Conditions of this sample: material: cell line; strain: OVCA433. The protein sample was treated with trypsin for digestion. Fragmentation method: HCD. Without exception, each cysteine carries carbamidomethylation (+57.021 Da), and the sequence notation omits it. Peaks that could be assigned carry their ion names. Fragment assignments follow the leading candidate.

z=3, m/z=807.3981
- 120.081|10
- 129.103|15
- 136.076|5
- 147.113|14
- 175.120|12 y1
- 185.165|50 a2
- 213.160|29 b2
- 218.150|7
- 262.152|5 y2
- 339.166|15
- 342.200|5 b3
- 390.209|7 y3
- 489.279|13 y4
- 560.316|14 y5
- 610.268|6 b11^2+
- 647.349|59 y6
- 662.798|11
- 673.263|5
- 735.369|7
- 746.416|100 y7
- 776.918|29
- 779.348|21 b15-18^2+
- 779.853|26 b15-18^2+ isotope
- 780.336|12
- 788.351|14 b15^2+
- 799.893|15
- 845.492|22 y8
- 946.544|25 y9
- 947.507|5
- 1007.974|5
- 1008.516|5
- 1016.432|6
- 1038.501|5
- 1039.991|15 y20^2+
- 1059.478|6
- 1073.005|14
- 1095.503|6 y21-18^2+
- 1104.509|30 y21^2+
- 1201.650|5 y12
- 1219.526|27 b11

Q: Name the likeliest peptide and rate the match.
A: {"LVEGEEGRM[+15.9949]DSPSATVVSAVQSR": 0.99}

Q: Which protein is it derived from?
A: Keratin, type II cytoskeletal 80 (KRT80, Q6KB66), residues 386 to 408.

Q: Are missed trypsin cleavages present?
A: 1; cleavage was missed after R8.

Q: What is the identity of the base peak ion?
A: The ion observed at m/z 746.416 is y7. It represents the last 7 residues (VSAVQSR), charge 1+.

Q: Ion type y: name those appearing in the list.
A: y1, y2, y3, y4, y5, y6, y7, y8, y9, y12, y20 and y21.